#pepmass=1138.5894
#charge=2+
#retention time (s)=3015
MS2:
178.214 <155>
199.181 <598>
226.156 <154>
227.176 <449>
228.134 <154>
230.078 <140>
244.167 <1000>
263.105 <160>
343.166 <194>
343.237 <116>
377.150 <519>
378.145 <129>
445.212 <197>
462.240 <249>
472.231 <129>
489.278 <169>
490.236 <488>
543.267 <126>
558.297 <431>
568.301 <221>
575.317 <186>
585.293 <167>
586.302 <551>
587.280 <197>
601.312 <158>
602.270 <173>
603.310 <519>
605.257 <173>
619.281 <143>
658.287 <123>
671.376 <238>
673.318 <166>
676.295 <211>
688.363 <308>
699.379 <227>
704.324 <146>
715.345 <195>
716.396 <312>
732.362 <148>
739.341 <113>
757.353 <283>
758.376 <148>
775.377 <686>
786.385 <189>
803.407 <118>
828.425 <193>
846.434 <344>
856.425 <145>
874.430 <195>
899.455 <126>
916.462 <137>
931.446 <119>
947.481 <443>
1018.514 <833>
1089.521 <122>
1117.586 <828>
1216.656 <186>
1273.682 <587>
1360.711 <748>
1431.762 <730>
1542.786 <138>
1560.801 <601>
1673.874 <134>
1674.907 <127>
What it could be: {"IIFDNLEASGVVATASSEEVPK": "almost certain"}
Modified residues: none
Mass error: +2.6 ppm
Share of listed intensity explained: 72%
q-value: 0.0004
Source protein: Uncharacterized protein (I4F81_012594, A0ACC3CJY5)
Position in protein: 117-138
Neutral mass: 2275.164 Da
Matched peaks:
- 199.181: a2
- 226.156: y2-H2O
- 227.176: b2
- 228.134: int. NL
- 230.078: int. DN
- 244.167: y2
- 263.105: int. FD
- 343.166: int. DNL
- 343.237: y3
- 377.150: int. FDN
- 489.278: b4
- 490.236: int. IFDN
- 585.293: b5-H2O
- 586.302: b5-NH3
- 601.312: y5
- 603.310: b5
- 688.363: y6
- 699.379: b6-NH3
- 716.396: b6
- 758.376: y7-NH3
- 775.377: y7
- 828.425: b7-NH3
- 846.434: y8
- 899.455: b8-NH3
- 916.462: b8
- 947.481: y9
- 1018.514: y10
- 1117.586: y11
- 1216.656: y12
- 1273.682: y13
- 1360.711: y14
- 1431.762: y15
- 1542.786: y16-H2O
- 1560.801: y16
- 1673.874: y17

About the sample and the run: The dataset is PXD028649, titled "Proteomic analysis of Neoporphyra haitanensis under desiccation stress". The sample is from Pyropia haitanensis. Experimental condition: material: thalli; treatment: desiccation to 5% relative water content. Proteins were digested with trypsin. MS/MS on Orbitrap Fusion Lumos, fragmentation by HCD.